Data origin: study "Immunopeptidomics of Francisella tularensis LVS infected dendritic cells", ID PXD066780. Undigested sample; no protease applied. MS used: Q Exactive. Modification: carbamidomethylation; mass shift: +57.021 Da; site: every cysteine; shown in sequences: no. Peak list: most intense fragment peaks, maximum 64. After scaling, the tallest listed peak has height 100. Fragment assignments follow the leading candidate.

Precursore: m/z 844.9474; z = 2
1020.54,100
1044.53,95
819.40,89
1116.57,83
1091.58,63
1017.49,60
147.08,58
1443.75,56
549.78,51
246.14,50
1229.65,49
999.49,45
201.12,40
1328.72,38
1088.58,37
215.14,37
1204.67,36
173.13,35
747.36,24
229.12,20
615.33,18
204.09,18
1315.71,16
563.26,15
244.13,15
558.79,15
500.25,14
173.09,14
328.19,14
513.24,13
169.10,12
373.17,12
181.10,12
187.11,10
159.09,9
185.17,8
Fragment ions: y1 at 147.08; y2 at 246.14; b7 at 819.40; b9 at 1017.49; b10 at 1116.57; b10++ at 558.79; b11 at 1229.65; b11++ at 615.33; b12 at 1328.72; b13 at 1443.75; y2-NH3 at 229.12; b9-H2O at 999.49; b9-H2O++ at 500.25; b10-H2O++ at 549.78; a10 at 1088.58; internal-AP at 169.10; internal-TV-CO at 173.13; internal-TV at 201.12; internal-LVD at 328.19
Suggested sequence: EGERYIAPTVLVDVQ
Match confidence: 99%
PTMs: none
Molecular formula: C75H121N19O25
Monoisotopic mass: 1687.8781 Da
Precursor mass error: +1.3 ppm
Bond coverage: 7 of 14
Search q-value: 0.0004
Residues the ladder does not order: E1-A7, P8-T9